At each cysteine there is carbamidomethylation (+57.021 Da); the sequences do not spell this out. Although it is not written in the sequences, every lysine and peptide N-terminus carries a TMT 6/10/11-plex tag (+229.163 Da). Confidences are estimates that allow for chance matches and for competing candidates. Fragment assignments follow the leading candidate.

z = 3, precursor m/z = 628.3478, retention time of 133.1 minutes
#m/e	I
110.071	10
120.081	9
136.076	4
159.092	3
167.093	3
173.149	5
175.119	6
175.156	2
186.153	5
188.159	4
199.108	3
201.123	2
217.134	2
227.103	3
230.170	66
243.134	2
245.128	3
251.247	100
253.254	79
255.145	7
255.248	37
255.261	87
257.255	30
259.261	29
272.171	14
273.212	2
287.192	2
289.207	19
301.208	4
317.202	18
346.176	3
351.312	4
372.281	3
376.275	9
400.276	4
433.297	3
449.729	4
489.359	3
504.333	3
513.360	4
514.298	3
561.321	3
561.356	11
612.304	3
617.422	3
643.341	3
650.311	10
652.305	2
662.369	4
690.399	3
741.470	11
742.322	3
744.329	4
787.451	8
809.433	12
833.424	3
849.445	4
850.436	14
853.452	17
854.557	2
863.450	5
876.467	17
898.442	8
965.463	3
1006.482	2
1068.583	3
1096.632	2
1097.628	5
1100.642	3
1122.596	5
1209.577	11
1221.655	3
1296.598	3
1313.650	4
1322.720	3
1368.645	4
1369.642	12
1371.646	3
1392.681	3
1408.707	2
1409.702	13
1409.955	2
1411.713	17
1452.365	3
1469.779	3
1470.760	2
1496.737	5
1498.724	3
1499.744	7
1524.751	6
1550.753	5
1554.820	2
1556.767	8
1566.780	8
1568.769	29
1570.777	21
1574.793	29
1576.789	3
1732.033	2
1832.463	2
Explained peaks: {"120.081": "imm(F)", "230.170": "intact tag", "289.207": "a1", "317.202": "b1", "376.275": "y1", "433.297": "y2", "504.333": "y3", "561.321": "b3", "561.356": "y4", "662.369": "b4", "690.399": "y5", "787.451": "y6", "898.442": "b6", "1122.596": "y9", "1221.655": "y10", "1322.720": "y11", "1469.779": "y12"}
Rank 1: SPFTVDVVPEGAGK, carrying a sodium ion in place of a proton (+21.982 Da) at an undetermined site
Certainty: uncertain
Not ruled out: none
Neutral mass: 1882.022 Da

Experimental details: Organism of origin: Mytilus galloprovincialis. Hemolymph pools centrifuged into hemocytes and serum; urea/thiourea/CHAPS lysis, acetone precipitation, TCEP/IAA, trypsin digestion; TMT-10plex labelling (5 control, 5 infected), high-pH reversed-phase fractionation into 8 fractions; nanoLC-MS/MS on LTQ-Orbitrap Elite. Recorded for this sample: run type: fraction series; material: hemocytes; tmt mix: 5 control and 5 Vibrio splendidus infected pools; fraction: high pH fraction 5. The proteins underwent trypsin digestion. Analysis was carried out on LTQ Orbitrap Elite.